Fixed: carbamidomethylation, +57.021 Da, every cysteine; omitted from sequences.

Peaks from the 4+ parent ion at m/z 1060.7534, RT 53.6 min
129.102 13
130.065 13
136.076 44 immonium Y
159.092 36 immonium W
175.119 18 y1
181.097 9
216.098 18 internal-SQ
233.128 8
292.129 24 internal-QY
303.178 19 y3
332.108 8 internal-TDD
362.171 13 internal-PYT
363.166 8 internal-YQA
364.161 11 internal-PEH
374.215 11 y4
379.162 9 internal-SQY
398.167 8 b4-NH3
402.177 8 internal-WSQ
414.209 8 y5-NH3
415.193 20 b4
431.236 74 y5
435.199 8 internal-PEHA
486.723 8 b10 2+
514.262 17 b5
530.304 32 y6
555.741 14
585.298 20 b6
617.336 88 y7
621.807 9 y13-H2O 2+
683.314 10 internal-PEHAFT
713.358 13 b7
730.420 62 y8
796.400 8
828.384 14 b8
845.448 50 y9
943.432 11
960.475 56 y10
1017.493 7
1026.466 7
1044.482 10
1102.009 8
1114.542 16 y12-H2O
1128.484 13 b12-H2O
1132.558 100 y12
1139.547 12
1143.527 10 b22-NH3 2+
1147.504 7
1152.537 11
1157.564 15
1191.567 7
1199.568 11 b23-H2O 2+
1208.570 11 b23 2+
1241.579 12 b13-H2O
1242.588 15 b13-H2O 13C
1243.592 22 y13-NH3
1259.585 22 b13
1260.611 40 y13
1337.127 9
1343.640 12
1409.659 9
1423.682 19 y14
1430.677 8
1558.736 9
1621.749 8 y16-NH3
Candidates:
#1 NGKDVAQDGSSSLPYTPEHAFTLWSQYQATDDISVGAGAR (near certain, 99%)
Elemental formula: C184H275N51O65
Calculated monoisotopic mass: 4238.9781 Da
Intensity explained: 83%
Cleavages seen: 20 of 39
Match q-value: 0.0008
Observed mass: 4238.984 Da

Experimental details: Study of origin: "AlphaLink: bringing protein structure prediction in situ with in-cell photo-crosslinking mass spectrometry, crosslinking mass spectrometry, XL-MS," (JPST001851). The sample was taken from Escherichia coli. Conditions of this sample: run type: fraction series; strain: K12; material: cells; treatment: photo-leucine labelling and in-cell UV crosslinking; dose: 0.75 mM photo-leucine; time: 22 h growth; medium: M9 minimal medium with 0.2% glucose; extract: membrane fraction, crosslinked peptides enriched by SCX and SEC; fraction: SCX20_SEC6. For digestion, trypsin was used. The instrument in this experiment was Orbitrap Fusion Lumos.